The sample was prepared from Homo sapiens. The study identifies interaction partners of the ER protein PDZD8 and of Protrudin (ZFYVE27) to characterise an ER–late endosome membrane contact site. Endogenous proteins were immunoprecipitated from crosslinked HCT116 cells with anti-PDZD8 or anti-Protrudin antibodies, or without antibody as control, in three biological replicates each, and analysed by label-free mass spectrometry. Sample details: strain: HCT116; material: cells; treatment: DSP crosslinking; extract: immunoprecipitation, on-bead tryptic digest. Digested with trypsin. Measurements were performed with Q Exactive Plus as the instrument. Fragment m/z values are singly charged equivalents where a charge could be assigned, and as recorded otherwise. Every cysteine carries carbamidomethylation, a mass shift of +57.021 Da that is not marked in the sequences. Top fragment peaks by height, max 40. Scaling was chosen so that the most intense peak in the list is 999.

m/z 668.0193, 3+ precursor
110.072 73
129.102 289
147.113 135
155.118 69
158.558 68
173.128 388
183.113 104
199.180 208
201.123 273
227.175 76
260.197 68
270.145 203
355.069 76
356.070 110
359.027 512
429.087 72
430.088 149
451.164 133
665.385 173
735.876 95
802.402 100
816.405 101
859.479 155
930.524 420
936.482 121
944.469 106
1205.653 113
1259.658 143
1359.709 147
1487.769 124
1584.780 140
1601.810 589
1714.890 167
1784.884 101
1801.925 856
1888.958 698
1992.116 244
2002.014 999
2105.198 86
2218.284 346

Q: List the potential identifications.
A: LSSLNQDNSLAEDNLKLK (0.99)

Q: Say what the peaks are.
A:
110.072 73 ?
129.102 289 y1-H2O
147.113 135 y1
155.118 69 ?
158.558 68 ?
173.128 388 a2
183.113 104 b2-H2O
199.180 208 ?
201.123 273 b2
227.175 76 ?
260.197 68 y2
270.145 203 b3-H2O
355.069 76 ?
356.070 110 ?
359.027 512 ?
429.087 72 ?
430.088 149 ?
451.164 133 ?
665.385 173 ?
735.876 95 y13-NH3^2
802.402 100 ?
816.405 101 ?
859.479 155 y7
930.524 420 y8
936.482 121 ?
944.469 106 ?
1205.653 113 ?
1259.658 143 ?
1359.709 147 y12
1487.769 124 y13
1584.780 140 y14-NH3
1601.810 589 y14
1714.890 167 y15
1784.884 101 y16-NH3
1801.925 856 y16
1888.958 698 y17
1992.116 244 ?
2002.014 999 ?
2105.198 86 ?
2218.284 346 ?